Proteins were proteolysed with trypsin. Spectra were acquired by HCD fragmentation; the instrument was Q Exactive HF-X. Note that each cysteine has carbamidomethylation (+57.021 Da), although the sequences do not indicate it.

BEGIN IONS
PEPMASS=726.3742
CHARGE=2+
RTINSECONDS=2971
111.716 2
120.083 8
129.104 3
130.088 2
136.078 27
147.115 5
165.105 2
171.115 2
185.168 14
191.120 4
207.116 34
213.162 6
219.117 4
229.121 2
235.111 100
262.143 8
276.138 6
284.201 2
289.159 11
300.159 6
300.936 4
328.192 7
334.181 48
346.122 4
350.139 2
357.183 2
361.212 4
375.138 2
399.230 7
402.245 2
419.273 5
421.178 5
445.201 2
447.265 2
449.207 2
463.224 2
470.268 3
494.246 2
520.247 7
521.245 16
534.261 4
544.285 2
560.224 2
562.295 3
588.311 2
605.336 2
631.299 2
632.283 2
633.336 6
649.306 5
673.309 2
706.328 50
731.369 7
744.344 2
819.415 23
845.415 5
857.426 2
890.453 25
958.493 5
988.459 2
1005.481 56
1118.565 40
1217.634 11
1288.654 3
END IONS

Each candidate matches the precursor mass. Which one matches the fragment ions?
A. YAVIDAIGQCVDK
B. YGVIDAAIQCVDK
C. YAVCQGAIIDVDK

A, sequence YAVIDAIGQCVDK. Matched b and y ions per candidate: 16 for A, 6 for B and 8 for C.

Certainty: confident, 99%
Identified fragments: 129.10 [y1-H2O], 130.09 [y1-NH3], 136.08 [imm Y], 147.12 [y1], 171.12 [internal AV], 185.17 [internal VI-CO], 207.12 [a2], 213.16 [internal VI], 229.12 [internal ID], 235.11 [b2], 262.14 [y2], 284.20 [internal AVI], 300.16 [internal IDA], 328.19 [internal VID], 334.18 [b3], 346.12 [internal GQC], 357.18 [internal DAIG], 361.21 [y3], 375.14 [internal CVD], 399.23 [internal AVID], 419.27 [a4], 447.27 [b4], 521.25 [y4], 544.29 [b5-H2O], 562.30 [b5], 605.34 [a6], 631.30 [y5-H2O], 632.28 [y5-NH3], 633.34 [b6], 649.31 [y5], 706.33 [y6], 819.42 [y7], 890.45 [y8], 988.46 [y9-NH3], 1005.48 [y9], 1118.57 [y10], 1217.63 [y11]